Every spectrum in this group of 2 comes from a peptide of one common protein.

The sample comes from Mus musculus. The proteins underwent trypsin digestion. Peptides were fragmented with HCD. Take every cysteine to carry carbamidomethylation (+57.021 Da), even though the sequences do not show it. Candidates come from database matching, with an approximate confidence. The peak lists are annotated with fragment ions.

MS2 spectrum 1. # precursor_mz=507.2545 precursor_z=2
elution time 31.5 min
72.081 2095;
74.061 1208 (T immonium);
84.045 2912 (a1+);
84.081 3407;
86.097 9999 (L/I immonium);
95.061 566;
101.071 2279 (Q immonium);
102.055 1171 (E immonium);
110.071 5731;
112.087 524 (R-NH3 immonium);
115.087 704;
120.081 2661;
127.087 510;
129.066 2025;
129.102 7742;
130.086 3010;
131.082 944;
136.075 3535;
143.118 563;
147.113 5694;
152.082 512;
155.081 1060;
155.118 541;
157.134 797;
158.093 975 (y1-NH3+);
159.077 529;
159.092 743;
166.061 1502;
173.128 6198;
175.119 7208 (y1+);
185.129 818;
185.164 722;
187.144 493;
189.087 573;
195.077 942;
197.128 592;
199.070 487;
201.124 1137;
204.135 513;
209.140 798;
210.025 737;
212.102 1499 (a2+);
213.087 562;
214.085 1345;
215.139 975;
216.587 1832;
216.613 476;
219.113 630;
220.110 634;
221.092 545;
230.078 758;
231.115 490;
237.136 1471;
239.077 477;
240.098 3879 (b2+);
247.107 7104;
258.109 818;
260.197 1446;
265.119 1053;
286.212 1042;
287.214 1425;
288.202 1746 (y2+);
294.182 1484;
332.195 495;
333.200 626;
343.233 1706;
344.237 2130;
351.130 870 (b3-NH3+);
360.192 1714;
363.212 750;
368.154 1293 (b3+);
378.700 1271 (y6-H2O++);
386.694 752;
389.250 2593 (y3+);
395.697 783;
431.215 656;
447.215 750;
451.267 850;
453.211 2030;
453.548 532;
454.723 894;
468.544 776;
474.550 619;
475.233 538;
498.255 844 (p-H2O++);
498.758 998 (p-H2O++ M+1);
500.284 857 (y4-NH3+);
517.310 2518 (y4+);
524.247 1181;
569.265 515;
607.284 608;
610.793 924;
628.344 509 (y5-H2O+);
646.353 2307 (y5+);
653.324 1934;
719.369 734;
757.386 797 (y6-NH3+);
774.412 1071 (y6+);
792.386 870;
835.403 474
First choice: [Gln->pyro-Glu]-QQQEQTLR
Match probability: 0.99
Alternative assignments: none in contention

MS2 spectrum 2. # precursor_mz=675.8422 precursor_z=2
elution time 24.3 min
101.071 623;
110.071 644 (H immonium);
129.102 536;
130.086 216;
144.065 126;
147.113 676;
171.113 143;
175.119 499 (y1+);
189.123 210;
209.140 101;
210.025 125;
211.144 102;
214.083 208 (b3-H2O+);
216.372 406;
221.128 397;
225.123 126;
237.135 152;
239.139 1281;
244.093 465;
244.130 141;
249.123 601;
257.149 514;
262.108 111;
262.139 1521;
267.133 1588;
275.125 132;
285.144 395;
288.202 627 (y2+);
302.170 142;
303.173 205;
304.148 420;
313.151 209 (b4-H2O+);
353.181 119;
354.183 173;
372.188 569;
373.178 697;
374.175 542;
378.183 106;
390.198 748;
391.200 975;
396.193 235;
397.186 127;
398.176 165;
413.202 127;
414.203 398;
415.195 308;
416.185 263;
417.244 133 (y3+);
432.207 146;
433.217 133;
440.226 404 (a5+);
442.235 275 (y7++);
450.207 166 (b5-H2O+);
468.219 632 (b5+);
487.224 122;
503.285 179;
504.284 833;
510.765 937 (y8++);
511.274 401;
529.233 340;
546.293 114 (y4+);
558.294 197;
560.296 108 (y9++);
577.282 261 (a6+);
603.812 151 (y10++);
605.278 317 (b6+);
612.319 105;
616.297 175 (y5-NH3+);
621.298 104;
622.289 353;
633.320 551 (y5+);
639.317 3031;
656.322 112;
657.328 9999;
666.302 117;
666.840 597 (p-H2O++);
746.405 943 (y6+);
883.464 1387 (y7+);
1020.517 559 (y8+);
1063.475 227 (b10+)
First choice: GSSVHHLSEELR
Match probability: 0.99
Alternative assignments: none in contention

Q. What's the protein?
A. Epiplakin (Eppk1, Q8R0W0).